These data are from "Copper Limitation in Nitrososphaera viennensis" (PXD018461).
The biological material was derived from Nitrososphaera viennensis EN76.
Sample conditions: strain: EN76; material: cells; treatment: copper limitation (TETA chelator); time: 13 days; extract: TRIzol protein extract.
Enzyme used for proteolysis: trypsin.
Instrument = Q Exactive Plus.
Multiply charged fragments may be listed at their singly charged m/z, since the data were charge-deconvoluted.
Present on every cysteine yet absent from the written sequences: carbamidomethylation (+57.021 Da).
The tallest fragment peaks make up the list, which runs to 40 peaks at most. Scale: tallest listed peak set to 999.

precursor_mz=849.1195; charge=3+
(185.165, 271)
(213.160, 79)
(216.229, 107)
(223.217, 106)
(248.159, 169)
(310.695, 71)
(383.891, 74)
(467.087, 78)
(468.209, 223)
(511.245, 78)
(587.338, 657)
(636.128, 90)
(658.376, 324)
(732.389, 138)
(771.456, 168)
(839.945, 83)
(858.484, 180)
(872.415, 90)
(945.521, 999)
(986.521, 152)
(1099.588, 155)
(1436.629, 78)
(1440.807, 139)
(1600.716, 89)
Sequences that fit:
* VINEYIYAYSTGLISSIAPLETK [very likely]
PTMs: none; Explained intensity: 65%; Cleavages seen: 8 of 22; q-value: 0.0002; Organism: Nitrososphaera viennensis; Measured neutral mass: 2544.337 Da
Peak assignments: 185.165 a2; 213.160 b2; 248.159 y2; 587.338 y5; 658.376 y6; 732.389 b6; 771.456 y7; 858.484 y8; 945.521 y9